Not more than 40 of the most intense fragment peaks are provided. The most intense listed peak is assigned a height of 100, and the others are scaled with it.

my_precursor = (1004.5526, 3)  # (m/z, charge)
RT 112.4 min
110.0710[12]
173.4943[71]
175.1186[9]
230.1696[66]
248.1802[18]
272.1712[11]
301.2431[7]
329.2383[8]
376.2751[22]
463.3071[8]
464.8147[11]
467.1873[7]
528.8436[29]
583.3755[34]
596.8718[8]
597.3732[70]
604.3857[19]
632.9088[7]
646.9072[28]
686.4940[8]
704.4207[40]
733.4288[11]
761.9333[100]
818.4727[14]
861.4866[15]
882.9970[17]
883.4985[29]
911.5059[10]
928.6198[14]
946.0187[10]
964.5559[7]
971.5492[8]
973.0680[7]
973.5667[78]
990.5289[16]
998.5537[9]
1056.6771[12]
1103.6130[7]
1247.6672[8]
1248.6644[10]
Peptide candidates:
1. (+229.16)-VK(+229.16)LEQHVDDLEGSLEQEK(+100.02)K(+229.16) | 90%
Mods: a TMT 6/10/11-plex tag on the N-terminus, a TMT 6/10/11-plex tag on K2, succinylation on K18 and a TMT 6/10/11-plex tag on K19
Calculated monoisotopic mass: 3010.6431 Da
Cleavages seen: 17 of 18
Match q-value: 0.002
Precursor neutral mass: 3010.636 Da
Order taken from the database: L3-E4
What each peak is:
761.9333,b9^2
597.3732,b6^2
230.1696,tag ion
704.4207,b8^2
528.8436,b5^2
883.4985,b11^2 isotope
646.9072,b7^2
376.2751,y1
604.3857,y2
882.9970,b11^2
990.5289,y5
861.4866,y4
818.4727,b10^2
928.6198,b4
1056.6771,b5
110.0710,imm(H)
464.8147,b4^2
733.4288,y3
911.5059,b12^2
1248.6644,y8 isotope
946.0187,b13-H2O^2
998.5537,parent-H2O^3
1247.6672,y8
686.4940,b2
329.2383,b1
1103.6130,y6
301.2431,a1
467.1873,int HVDD

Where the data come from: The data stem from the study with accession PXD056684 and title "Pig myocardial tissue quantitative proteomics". Taxonomy: Sus scrofa domesticus. Experimental condition: strain: Large White; material: myocardial tissue. Digest: trypsin. Fragmentation: HCD; instrument: Orbitrap Fusion.